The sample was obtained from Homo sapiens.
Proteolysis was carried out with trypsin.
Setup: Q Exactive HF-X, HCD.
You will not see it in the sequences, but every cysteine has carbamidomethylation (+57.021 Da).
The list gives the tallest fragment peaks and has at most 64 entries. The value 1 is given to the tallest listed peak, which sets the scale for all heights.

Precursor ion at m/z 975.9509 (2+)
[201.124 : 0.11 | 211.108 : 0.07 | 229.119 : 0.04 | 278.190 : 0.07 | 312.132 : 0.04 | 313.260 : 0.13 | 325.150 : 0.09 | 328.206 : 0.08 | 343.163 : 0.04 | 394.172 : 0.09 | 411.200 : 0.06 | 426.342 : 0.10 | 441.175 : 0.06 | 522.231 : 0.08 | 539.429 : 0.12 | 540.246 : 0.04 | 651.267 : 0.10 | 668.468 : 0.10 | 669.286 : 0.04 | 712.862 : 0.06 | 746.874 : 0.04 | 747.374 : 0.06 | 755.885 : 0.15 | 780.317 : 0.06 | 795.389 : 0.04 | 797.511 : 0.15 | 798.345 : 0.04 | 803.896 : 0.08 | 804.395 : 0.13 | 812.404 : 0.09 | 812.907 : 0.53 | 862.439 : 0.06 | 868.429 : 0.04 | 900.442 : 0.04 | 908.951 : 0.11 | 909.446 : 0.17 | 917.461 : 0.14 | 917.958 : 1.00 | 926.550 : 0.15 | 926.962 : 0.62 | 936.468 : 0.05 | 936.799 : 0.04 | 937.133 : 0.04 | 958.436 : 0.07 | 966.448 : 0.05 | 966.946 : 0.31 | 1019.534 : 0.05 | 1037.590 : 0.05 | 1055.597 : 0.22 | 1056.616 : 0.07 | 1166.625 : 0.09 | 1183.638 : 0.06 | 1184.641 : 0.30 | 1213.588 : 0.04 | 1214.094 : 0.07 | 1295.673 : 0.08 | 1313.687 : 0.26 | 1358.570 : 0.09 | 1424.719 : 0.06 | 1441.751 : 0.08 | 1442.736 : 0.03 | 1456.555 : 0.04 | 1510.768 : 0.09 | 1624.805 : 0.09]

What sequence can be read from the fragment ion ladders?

Since the precursor at m/z 975.9509 has charge 2+, its neutral mass is 1949.887 Da.

y ladder as read from the C-terminus, with water plus a proton (19.018) as the base:
y 313.260: +294.242 = an unresolved gap
y 426.342: +113.082 = L/I
y 539.429: +113.087 = L/I
y 668.468: +129.039 = E
y 797.511: +129.043 = E
y 926.550: +129.039 = E
y 1055.597: +129.047 = E
y 1184.641: +129.044 = E
y 1313.687: +129.046 = E
y 1441.751: +128.064 = Q
The whole peptide (MH+) lies 509.14 above the last y ion, matching an unresolved gap

b series, N-terminal residue first, counted from a proton (1.007):
b2 229.119: +228.112 = a gap consistent with D + L/I, or E + V, or M + P
b3 343.163: +114.044 = N

The complement of y 1441.751 lies 166.99 from b 343.163: S(+79.97)

What the steps support is [228.112]NS[+79.9663]QEEEEEELL[294.242]; they leave the rest open. Any L could be I.

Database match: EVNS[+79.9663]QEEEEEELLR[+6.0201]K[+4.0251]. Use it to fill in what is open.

- EV: calculated 228.111, observed 228.112
- R[+6.0201]K[+4.0251]: calculated 294.241, observed 294.242
The whole peptide comes to 1949.886 Da, against 1949.887 measured.

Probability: 99%
Fragment matches: {"y2": 313.260, "y3": 426.342, "y4": 539.429, "y5": 668.468, "y6": 797.511, "y7": 926.550, "y8": 1055.597, "y9": 1184.641, "y10": 1313.687, "y11": 1441.751, "b2": 229.119, "b3": 343.163, "y8-18": 1037.590, "y9-18": 1166.625, "y10-18": 1295.673, "y11-17": 1424.719, "y11-17^2": 712.862, "y12-98": 1510.768, "y12-98^2": 755.885, "y13-98": 1624.805, "y13-98^2": 812.907, "y14-98^2": 862.439, "b2-18": 211.108, "b3-18": 325.150, "b5-98": 540.246, "b6-98": 669.286, "a2": 201.124, "precursor-98^2": 926.962, "precursor-18^2": 966.946}